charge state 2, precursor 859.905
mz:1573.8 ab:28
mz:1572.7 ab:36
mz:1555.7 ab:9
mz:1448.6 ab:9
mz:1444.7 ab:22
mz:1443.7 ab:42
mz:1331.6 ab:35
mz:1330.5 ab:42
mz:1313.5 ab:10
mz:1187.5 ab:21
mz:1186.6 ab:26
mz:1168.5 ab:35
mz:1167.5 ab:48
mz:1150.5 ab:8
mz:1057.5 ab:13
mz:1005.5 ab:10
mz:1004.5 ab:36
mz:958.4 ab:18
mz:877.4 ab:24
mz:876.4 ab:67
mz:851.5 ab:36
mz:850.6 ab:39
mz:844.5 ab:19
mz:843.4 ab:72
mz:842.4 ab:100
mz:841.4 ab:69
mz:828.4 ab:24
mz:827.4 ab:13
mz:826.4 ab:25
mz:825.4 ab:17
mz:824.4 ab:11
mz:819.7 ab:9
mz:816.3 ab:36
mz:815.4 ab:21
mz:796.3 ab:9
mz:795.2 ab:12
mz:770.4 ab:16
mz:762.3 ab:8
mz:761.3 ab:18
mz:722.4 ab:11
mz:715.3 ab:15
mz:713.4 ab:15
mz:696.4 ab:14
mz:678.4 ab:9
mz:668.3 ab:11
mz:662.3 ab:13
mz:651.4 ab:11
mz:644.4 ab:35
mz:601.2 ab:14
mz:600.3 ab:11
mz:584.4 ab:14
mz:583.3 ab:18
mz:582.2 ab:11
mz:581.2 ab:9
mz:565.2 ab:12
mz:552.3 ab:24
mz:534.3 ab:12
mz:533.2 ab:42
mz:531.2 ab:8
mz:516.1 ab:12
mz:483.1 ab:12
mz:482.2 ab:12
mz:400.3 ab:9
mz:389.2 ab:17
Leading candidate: NRFDEVDQYYLEK
Estimated confidence: 99%
Other possibilities: none
PTMs: none
Calculated mass: 1717.7948 Da
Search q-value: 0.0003
Protein match: GAF domain-containing protein (HNR31_000578, A0A7V9Z4F5)
Position in protein: 138-150
Organism: Thermaerobacillus caldiproteolyticus
Residues the ladder does not order: N1-R2
Interpreted peaks: y6 843.4, b7 876.4, b9 1167.5, b10 1330.5, b4 533.2, b11 1443.7, p-H2O 2+ 850.6, b12 1572.7, b8 1004.5, b10 isotope 1331.6, b9 isotope 1168.5, b12 isotope 1573.8, y9 1186.6, y6-NH3 826.4, b7 isotope 877.4, y4 552.3, b11 isotope 1444.7, y9 isotope 1187.5, y6 isotope 844.5, y7 958.4, b6 761.3, y3 389.2, y5 715.3, y8 1057.5, b5 662.3, y6-NH3 isotope 827.4, b4-NH3 516.1, y10 2+ 651.4, b11 2+ 722.4, b8 isotope 1005.5, b10-NH3 1313.5, y11 1448.6, b3-H2O 400.3, b12-NH3 1555.7, b6 isotope 762.3, b9-NH3 1150.5

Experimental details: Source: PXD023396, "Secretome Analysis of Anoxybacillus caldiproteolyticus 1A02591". Species: Thermaerobacillus caldiproteolyticus. Experimental condition: strain: 1A02591; material: culture supernatant (secretome); medium: casein medium (0.3% casein, 0.2% yeast extract, artificial seawater, pH 7.5); time: 12 h growth at 55°C; extract: TCA/acetone precipitated proteins, trypsin digest; genome: JAEILW000000000. Digestion was done with trypsin. Run on LTQ Orbitrap Elite, fragmented with CID. Expect fragment mass errors of up to 0.5 m/z.